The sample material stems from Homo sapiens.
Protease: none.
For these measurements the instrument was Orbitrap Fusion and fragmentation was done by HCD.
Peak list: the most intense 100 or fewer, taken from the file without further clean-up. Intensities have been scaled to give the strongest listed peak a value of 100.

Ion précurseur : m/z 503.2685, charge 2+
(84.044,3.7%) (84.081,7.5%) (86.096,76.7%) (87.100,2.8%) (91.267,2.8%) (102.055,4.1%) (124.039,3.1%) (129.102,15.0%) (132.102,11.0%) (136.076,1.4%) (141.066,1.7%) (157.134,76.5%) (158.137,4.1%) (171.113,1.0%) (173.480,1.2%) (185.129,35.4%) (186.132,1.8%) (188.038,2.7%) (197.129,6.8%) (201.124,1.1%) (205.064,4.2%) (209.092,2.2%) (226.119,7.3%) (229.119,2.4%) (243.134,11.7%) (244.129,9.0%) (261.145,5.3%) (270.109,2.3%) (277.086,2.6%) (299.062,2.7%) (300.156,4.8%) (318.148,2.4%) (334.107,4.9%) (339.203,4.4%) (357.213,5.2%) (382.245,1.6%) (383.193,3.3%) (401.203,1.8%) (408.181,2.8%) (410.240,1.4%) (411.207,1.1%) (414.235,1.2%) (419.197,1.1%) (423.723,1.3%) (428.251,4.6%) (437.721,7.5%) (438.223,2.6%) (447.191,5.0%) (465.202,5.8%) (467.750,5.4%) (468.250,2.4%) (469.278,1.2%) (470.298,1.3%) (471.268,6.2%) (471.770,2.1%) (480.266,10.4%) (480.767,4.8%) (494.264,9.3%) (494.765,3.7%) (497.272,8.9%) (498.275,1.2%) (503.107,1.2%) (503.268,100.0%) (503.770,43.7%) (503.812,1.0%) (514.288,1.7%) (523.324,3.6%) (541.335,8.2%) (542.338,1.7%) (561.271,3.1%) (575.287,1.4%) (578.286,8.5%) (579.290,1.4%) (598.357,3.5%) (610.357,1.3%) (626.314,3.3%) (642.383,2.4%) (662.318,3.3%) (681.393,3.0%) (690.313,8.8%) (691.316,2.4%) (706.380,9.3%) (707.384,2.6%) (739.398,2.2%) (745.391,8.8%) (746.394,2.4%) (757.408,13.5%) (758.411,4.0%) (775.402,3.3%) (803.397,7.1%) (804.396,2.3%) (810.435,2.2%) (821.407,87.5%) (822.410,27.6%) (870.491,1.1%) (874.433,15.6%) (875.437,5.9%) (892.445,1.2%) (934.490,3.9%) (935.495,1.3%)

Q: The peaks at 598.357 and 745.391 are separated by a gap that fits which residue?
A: Observed 147.034, residue mass 147.035, matched to methionine (M) with oxidation.

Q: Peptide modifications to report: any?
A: Yes, the peptide is modified: oxidation on M7.

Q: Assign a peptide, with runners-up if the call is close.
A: ALDKIGM[Oxidation]EI (prob. 0.99)

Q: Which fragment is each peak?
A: 84.044: imm(E-H2O), 84.081: imm(K-NH3), 86.096: imm(L/I), 87.100: imm(L/I) iso1, 102.055: imm(E), 132.102: y(1), 157.134: a(2), 158.137: a(2) iso1, 171.113: IG internal, 185.129: b(2), 186.132: b(2) iso1, 201.124: LD-CO internal, 205.064: GM[Oxidation] internal, 229.119: LD internal, 243.134: y(2)-H2O, 244.129: DK internal, 261.145: y(2), 277.086: M[Oxidation]E internal, 300.156: b(3), 318.148: IGM[Oxidation] internal, 334.107: GM[Oxidation]E internal, 357.213: LDK internal, 401.203: y(4)-CH4SO, 408.181: y(3), 410.240: b(4)-H2O, 411.207: y(7)++, 414.235: DKIG internal, 428.251: b(4), 437.721: b(8)++, 438.223: b(8)++ iso1, 447.191: y(4)-H2O, 465.202: y(4), 467.750: y(8)++, 468.250: y(8)++ iso1, 470.298: LDKI internal, 471.268: prec-CH4SO++, 471.770: prec-CH4SO++ iso1, 494.264: prec-H2O++, 494.765: prec-H2O++ iso1, 503.268: prec++, 503.770: prec++ iso1, 514.288: y(5)-CH4SO, 523.324: b(5)-H2O, 541.335: b(5), 542.338: b(5) iso1, 578.286: y(5), 579.290: y(5) iso1, 598.357: b(6), 642.383: y(6)-CH4SO, 681.393: b(7)-CH4SO, 706.380: y(6), 707.384: y(6) iso1, 745.391: b(7), 746.394: b(7) iso1, 757.408: y(7)-CH4SO, 758.411: y(7)-CH4SO iso1, 803.397: y(7)-H2O, 804.396: y(7)-H2O iso1, 810.435: b(8)-CH4SO, 821.407: y(7), 822.410: y(7) iso1, 870.491: y(8)-CH4SO, 874.433: b(8), 875.437: b(8) iso1, 934.490: y(8), 935.495: y(8) iso1

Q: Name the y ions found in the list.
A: y1, y2, y3, y4, y5, y6, y7 and y8.